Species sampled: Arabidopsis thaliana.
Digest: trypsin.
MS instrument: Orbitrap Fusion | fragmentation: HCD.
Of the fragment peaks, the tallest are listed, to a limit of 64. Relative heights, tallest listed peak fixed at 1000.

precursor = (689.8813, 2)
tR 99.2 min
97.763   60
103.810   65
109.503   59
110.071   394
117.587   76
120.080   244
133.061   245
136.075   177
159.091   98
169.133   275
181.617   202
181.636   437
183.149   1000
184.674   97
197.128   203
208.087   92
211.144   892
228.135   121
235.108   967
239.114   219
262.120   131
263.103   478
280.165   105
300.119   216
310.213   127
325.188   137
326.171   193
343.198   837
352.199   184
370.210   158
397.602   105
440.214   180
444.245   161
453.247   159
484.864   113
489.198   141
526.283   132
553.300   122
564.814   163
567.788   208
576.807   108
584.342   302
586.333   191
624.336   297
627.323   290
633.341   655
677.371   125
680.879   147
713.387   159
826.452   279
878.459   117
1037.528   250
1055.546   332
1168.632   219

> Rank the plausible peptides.
- LPLNDLEITHTL	secure

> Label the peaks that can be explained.
Imm-H 110.07, a2 183.15, b2 211.14, internal-LN 228.14, internal-TH 239.11, internal-PLN 325.19, y3-H2O 352.20, y3 370.21, internal-PLND 440.21, y4-H2O 453.25, b5 553.30, b10-H2O^2 564.81, y5 584.34, b11^2 624.34, y11^2 633.34, precursor-H2O^2 680.88, y6 713.39, y9-H2O 1037.53, y9 1055.55, y10 1168.63

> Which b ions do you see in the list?
b2, b5 and b11.

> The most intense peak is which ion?
m/z 183.149 is labelled a2, which refers to the first 2 residues (LP), charge 1+, minus CO.

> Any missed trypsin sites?
Zero missed sites.